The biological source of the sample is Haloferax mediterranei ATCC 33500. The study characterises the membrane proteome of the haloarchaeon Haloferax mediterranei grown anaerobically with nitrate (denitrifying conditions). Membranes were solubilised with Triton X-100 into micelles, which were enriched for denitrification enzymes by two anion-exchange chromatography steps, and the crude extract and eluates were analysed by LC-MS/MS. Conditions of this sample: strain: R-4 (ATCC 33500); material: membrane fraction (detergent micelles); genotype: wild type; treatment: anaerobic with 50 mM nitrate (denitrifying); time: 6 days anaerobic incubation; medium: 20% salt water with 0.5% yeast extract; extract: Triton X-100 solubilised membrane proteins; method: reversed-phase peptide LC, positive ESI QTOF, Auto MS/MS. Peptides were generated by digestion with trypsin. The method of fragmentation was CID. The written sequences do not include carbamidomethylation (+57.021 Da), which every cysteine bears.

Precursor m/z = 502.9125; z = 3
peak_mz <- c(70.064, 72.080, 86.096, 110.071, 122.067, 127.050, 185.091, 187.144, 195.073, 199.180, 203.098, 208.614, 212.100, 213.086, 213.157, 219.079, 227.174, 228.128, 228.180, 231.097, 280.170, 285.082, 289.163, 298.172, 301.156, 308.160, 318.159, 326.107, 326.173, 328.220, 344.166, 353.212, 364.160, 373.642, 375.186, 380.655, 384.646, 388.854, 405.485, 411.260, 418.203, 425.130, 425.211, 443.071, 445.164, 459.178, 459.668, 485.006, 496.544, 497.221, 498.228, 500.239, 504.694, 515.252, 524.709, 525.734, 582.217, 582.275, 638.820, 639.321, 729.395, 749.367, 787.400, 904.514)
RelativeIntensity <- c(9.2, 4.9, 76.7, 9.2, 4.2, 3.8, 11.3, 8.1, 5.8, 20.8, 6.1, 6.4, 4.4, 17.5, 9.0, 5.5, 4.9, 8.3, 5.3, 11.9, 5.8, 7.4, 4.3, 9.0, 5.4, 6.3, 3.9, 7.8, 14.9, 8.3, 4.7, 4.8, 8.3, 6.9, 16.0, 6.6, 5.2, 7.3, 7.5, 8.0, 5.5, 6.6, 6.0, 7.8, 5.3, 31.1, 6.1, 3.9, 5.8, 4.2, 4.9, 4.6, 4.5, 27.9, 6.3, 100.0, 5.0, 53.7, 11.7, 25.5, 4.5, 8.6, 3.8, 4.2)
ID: ETIIGDEPHPENR - 99%
Modified residues: none; Molecular formula: C63H99N19O24; Monoisotopic mass: 1505.7110 Da; Share of listed intensity explained: 57%; Backbone bonds with an ion: 8 of 12; Residues whose order the peaks leave open: E1-T2, D6-E7, P8-H9, N12-R13
Ions assigned: 70.064 = P immonium | 86.096 = L/I immonium | 110.071 = H immonium | 199.180 = int II-CO | 213.086 = b2-H2O | 227.174 = int II | 231.097 = b2 | 289.163 = y2 | 326.173 = b3-H2O | 328.220 = int TII | 364.160 = int EPH | 375.186 = y6^2+ | 418.203 = y3 | 497.221 = y8^2+ | 498.228 = y4-NH3 | 515.252 = y4 | 525.734 = y9^2+ | 582.275 = y10^2+ | 638.820 = y11^2+ | 749.367 = y6